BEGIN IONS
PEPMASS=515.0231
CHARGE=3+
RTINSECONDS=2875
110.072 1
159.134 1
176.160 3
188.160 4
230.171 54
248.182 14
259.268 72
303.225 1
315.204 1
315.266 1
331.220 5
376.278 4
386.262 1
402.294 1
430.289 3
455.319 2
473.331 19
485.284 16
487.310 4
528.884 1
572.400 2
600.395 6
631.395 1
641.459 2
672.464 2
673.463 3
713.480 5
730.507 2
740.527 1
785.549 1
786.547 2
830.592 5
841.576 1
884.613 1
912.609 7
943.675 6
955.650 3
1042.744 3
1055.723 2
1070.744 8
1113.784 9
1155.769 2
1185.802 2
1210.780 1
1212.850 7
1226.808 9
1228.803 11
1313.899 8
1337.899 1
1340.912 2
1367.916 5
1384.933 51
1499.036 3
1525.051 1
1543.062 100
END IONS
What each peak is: 230.17 = whole tag, 303.23 = a_1, 331.22 = b_1, 376.28 = y_1, 402.29 = a_2, 430.29 = b_2, 455.32 = y_2-H2O, 473.33 = y_2, 487.31 = b_3, 528.88 = y_5(2+), 572.40 = a_4, 600.40 = b_4, 713.48 = b_5, 830.59 = y_3, 943.68 = y_4, 1042.74 = a_6, 1070.74 = b_6, 1113.78 = y_6, 1212.85 = y_7, 1543.06 = prec
Putative IDs:
#1 [TMT6plex]-TVGIIK[TMT6plex]PK[TMT6plex] | 0.99
Mods: a TMT 6/10/11-plex tag on the N-terminus, a TMT 6/10/11-plex tag on K6 and a TMT 6/10/11-plex tag on K8 | Theoretical neutral mass: 1542.0477 Da | Precursor mass error: -0.2 ppm | Intensity explained: 50% | Bond coverage: 7 of 7 | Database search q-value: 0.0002 | Source protein: Transcriptional dual regulator GltC (gltC, P20668) | Species: Bacillus subtilis | Measured neutral mass: 1542.047 Da

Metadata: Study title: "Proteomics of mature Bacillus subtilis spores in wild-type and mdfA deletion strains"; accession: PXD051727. The sample was taken from Bacillus subtilis PY79. Recorded for this sample: strain: PY79; material: mature spores; extract: high pH reversed-phase peptide fraction; fraction: 8. Enzyme used for proteolysis: trypsin. Instrument | Orbitrap Fusion.